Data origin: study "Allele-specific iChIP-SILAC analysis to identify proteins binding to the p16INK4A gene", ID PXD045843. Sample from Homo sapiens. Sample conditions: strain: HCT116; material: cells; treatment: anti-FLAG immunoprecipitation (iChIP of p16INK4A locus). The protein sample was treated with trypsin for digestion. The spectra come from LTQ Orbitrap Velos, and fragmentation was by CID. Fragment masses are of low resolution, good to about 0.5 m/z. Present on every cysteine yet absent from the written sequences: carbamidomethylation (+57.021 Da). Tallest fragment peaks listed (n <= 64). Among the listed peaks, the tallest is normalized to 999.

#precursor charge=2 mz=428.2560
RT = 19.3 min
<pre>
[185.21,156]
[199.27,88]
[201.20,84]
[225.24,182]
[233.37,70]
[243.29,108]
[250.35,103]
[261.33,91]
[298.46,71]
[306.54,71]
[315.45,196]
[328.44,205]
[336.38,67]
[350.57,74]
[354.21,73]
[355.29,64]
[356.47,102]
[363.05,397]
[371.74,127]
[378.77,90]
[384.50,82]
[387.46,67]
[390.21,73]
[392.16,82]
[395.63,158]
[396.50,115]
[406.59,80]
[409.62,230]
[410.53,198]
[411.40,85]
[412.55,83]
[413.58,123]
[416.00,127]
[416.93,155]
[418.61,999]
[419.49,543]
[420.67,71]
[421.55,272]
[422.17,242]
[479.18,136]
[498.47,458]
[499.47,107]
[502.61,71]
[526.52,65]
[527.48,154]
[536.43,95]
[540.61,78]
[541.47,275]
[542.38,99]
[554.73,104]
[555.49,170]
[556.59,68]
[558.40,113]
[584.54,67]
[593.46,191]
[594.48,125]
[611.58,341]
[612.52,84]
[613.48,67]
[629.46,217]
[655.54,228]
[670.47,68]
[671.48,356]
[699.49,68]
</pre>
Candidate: LSPDQR(+6.02)K(+6.02) [about even]
Observed mass: 854.497 Da
Explained peaks:
ion	m/z
b2+	201.20
y2+	315.45
y5++	328.44
y6-H2O++	363.05
y4-H2O+	540.61
b5+ or y4-NH3+	541.47
y4+	558.40
y5+	655.54